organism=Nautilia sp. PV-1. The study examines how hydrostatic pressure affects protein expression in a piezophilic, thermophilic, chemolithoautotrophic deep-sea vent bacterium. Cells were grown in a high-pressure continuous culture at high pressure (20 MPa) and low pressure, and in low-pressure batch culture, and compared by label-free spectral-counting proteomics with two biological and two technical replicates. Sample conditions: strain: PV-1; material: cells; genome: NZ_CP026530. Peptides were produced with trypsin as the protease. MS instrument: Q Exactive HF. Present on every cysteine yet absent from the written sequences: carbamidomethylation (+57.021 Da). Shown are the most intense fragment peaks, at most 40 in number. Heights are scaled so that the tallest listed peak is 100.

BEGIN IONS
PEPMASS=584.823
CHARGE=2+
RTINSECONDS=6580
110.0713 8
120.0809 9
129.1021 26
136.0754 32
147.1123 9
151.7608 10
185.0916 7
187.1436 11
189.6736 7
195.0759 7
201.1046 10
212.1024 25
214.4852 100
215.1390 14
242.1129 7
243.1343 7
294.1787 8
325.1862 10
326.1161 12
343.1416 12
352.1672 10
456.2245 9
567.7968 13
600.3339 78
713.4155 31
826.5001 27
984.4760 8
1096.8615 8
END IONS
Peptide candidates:
- NPMLIPNIEK [99%]
Mods: none | Calculated monoisotopic mass: 1167.6322 Da | Explained intensity: 52% | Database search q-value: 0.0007 | Neutral mass: 1167.631 Da
Fragment ions:
  147.11 y(1)
  600.33 y(5)
  713.42 y(6)
  826.50 y(7)
  212.10 b(2)
  343.14 b(3)
  456.22 b(4)
  129.10 y(1)-H2O
  195.08 b(2)-NH3
  326.12 b(3)-NH3
  215.14 int. IE-CO
  243.13 int. IE
  325.19 int. IPN